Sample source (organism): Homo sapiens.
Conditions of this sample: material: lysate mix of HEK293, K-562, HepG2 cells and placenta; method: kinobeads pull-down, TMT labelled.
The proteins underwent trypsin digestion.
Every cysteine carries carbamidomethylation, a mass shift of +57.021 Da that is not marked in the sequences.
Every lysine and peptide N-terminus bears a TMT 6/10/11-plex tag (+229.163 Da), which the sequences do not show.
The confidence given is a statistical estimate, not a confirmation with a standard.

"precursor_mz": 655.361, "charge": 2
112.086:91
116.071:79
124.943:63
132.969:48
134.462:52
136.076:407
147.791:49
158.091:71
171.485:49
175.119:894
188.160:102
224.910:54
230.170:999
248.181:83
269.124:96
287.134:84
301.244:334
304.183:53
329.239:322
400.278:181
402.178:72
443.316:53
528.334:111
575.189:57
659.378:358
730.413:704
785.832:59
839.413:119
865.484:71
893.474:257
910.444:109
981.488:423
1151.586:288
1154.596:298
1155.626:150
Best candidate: VAAGMAYIER
Conf.: 0.99
Mods: only the fixed ones
Calculated mass: 1308.7063 Da
Matched intensity: 77%
Backbone bonds with an ion: 8 of 9
Protein match: Tyrosine-protein kinase Fyn (FYN, P06241)
Residues: 374-383
Protein's organism: Homo sapiens
Termini: one end was not made by the enzyme
Order not fixed by the main ion series: I8-E9
Assignments: 175.12 (y1 +R), 839.41 (y7), 910.44 (y8 +A), 981.49 (y9 +A), 329.24 (b1 +V), 400.28 (b2 +A), 528.33 (b4 +AG), 659.38 (b5 +M), 730.41 (b6 +A), 893.47 (b7 +Y), 158.09 (y1-NH3), 287.13 (y2-NH3), 301.24 (a1), 443.32 (a3), 865.48 (a7), 112.09 (Imm-R-NH3), 136.08 (Imm-Y), 230.17 (cleaved tag)